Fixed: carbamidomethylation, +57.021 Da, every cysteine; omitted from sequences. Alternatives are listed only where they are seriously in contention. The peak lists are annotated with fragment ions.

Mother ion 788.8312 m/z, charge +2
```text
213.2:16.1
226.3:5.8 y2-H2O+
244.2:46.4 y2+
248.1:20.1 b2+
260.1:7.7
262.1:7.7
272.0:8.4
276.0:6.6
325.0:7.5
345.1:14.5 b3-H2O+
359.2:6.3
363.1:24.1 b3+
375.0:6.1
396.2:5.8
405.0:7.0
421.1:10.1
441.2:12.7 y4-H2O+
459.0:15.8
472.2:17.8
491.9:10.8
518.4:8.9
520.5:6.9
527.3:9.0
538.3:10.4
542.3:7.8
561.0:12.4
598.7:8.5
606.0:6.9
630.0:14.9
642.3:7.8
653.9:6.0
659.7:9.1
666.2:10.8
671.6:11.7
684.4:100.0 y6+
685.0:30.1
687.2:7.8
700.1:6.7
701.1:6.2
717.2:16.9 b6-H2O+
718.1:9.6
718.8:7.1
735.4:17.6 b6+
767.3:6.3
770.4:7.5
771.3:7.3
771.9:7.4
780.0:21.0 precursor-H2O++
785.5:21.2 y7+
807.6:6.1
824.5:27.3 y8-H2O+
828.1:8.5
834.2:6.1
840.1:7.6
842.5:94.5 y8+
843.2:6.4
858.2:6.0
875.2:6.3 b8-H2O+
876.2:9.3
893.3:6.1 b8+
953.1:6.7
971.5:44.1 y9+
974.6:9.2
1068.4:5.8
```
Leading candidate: SCDENEGTPQNTPK (prob. 99%)
Modified residues: only the fixed ones
Elemental formula: C61H97N19O28S
Mass error: +0.5 ppm
Observed mass: 1575.648 Da

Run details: Source organism: Mus musculus. Experimental condition: material: oncogene-expressing (E1A, HRas G12V) mouse embryonic fibroblasts; genotype: Rnf144b knockdown (shRNA); medium: DMEM with 10% FBS. Digested with trypsin. Data were collected with HCD fragmentation on Orbitrap Eclipse. Expect fragment mass errors of up to 0.5 m/z.